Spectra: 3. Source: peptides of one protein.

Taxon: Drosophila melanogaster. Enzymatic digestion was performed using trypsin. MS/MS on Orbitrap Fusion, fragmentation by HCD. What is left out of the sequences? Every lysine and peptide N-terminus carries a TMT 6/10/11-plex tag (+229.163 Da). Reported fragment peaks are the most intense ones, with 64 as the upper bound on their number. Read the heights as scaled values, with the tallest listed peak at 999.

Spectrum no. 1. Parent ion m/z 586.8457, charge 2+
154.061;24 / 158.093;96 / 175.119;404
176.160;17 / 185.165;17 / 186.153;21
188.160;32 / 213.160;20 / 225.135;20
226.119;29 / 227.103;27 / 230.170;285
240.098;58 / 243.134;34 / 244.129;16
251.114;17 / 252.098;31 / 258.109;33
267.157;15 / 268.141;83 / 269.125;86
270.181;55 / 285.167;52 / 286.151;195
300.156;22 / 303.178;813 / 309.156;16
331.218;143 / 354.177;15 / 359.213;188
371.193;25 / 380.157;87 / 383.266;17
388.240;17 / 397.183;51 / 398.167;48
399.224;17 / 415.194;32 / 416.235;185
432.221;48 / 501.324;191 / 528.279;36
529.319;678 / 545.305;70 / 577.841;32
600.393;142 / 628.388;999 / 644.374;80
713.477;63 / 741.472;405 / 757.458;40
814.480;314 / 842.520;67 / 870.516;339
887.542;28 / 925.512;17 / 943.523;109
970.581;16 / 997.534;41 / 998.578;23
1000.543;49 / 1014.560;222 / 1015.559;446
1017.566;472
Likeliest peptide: EGLVIEQR - 99%
Fragment matches:
  628.388 b4
  303.178 y2
  529.319 b3
  741.472 b5
  175.119 y1
  870.516 b6
  814.480 y7
  230.170 intact tag
  286.151 y2-NH3
  501.324 a3
  359.213 b1
  416.235 b2
  331.218 a1
  600.393 a4
  158.093 y1-NH3
  644.374 y5
  545.305 y4
  842.520 a6
  713.477 a5
  240.098 internal EQ-H2O
  270.181 internal GLV
  285.167 y2-H2O
  432.221 y3
  757.458 y6
  528.279 y4-NH3
  243.134 internal IE
  258.109 internal EQ
  415.194 y3-NH3
  577.841 parent-H2O++
  371.193 internal IEQ
  998.578 b7
  213.160 internal LV
  185.165 internal LV-CO
  383.266 internal GLVI
  388.240 a2
  970.581 a7

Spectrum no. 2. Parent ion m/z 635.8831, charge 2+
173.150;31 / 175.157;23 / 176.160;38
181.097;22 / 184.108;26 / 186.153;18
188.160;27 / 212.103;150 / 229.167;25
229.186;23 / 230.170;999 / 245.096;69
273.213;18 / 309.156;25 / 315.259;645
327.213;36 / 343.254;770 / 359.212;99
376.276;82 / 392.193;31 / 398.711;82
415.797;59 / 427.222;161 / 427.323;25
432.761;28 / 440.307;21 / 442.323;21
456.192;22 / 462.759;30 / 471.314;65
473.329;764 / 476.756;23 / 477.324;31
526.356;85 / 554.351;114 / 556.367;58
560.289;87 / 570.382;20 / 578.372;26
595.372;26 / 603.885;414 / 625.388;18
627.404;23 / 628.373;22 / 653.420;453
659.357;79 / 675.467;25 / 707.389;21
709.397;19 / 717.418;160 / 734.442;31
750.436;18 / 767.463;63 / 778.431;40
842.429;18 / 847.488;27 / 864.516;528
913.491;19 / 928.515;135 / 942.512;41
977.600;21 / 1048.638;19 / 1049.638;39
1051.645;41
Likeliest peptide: IPNPM[Oxidation]PK - 99%
Fragment matches:
  230.170 intact tag
  343.254 b1
  473.329 y2
  315.259 a1
  864.516 y6-CH4SO
  653.420 y4-CH4SO
  603.885 parent-CH4SO++
  717.418 y4
  212.103 internal PN
  928.515 y6
  554.351 b3
  359.212 y4++
  526.356 a3
  376.276 y1
  245.096 internal PM[Oxidation]
  767.463 y5-CH4SO
  556.367 y3-CH4SO
  327.213 y4-CH4SO++
  734.442 b5-CH4SO
  184.108 internal PN-CO
  309.156 internal PNP
  456.192 internal PNPM[Oxidation]
  440.307 b2

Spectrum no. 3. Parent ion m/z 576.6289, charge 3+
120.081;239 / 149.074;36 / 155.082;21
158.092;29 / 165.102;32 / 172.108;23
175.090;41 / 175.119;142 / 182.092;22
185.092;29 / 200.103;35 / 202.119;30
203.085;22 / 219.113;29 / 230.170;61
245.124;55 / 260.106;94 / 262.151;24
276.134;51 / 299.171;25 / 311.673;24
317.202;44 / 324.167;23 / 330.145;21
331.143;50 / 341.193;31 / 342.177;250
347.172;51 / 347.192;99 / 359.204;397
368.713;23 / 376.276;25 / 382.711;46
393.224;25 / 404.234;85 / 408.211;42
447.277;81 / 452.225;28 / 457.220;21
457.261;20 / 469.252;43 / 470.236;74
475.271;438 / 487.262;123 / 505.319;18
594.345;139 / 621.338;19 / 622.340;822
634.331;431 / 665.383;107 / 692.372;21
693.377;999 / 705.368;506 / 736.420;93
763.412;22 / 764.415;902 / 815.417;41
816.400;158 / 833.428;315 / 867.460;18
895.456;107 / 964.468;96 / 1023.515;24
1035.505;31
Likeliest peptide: SSAFAAMQAFQPSR - 99%
Fragment matches:
  693.377 b5
  764.415 b6
  622.340 b4
  705.368 y6
  475.271 b3
  634.331 y5
  359.204 y3
  833.428 y7
  342.177 y3-NH3
  120.081 imm F
  816.400 y7-NH3
  175.119 y1
  594.345 a4
  487.262 y4
  665.383 a5
  895.456 b7
  964.468 y8
  260.106 internal MQ
  736.420 a6
  404.234 b2
  447.277 a3
  470.236 y4-NH3
  230.170 intact tag
  245.124 y2-NH3
  347.172 internal QAF
  276.134 internal FQ
  331.143 internal AMQ
  317.202 b1
  469.252 y4-H2O
  408.211 y7-H2O++
  175.090 internal AM-CO
  815.417 y7-H2O
  200.103 internal QA
  1035.505 y9
  341.193 y3-H2O
  185.092 internal PS
  219.113 internal AF
  158.092 y1-NH3
  262.151 y2
  1023.515 b8
  172.108 internal QA-CO
  203.085 internal AM
  457.261 b3-H2O
  867.460 a7

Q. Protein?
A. PDZ and LIM domain protein Zasp (Zasp52, A1ZA47).